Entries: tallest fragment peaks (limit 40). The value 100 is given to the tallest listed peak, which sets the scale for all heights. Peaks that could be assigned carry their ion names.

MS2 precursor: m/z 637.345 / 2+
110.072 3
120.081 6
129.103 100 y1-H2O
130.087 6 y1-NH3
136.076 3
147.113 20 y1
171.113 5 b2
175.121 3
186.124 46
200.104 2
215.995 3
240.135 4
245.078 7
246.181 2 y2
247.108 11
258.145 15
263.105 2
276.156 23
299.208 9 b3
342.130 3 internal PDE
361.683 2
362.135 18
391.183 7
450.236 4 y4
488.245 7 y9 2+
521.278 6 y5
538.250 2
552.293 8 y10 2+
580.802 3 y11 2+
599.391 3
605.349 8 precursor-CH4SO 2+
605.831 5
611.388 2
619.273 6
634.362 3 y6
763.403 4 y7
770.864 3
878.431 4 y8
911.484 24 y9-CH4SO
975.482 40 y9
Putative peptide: LGKPDEIAGM[Oxidation]VK - 99%
Calculated monoisotopic mass: 1272.6748 Da | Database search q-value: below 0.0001 | Measured neutral mass: 1272.675 Da

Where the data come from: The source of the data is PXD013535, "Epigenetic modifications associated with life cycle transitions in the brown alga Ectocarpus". Sample organism: Ectocarpus siliculosus. The sample: strain: Ec32; material: histones from isolated nuclei; extract: acid-extracted histones, SDS-PAGE gel band, protease digest. The proteins were cleaved with trypsin. Instrument used: Q Exactive HF-X. Fragmentation used: HCD.